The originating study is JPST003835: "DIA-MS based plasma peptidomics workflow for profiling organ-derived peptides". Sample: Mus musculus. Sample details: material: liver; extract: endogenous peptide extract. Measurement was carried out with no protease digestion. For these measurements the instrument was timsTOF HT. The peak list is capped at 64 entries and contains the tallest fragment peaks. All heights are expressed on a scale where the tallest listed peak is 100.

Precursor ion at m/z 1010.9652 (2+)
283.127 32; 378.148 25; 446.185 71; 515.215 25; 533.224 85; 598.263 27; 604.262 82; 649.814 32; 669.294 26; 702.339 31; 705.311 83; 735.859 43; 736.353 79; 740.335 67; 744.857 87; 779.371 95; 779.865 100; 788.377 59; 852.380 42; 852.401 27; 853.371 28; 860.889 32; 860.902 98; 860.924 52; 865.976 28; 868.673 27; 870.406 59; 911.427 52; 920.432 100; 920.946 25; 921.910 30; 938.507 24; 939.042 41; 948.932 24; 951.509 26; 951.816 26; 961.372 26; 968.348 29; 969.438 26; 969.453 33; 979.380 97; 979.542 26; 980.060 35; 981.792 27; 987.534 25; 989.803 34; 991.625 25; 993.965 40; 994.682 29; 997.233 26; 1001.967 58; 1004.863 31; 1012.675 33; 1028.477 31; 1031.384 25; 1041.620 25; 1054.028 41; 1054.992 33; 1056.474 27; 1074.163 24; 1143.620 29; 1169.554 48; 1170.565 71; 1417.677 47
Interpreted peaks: y2 at 283.127, y4 at 533.224, y5 at 604.262, y6 at 705.311, y7 at 852.380, b7 at 598.263, b8 at 669.294, b9 at 740.335, b11 at 969.438, b12 at 1056.474, b13 at 1169.554, b15 at 1417.677, b16++ at 744.857, b17++ at 788.377, b19++ at 920.432, y4-H2O at 515.215, b14-H2O++ at 649.814, b16-H2O++ at 735.859, b16-NH3++ at 736.353, b17-H2O++ at 779.371, b17-NH3++ at 779.865, b18-H2O++ at 860.902, b19-H2O++ at 911.427, a12 at 1028.477, p-H2O++ at 1001.967
Hits:
  HTGSSGAAATQSLFTASYTY, 99%
Modifications: none | Calculated mass: 2019.9174 Da | Matched intensity: 52% | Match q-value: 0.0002 | Protein match: Fructose-bisphosphate aldolase B (Aldob, Q91Y97) | Species: Mus musculus | Precursor neutral mass: 2019.916 Da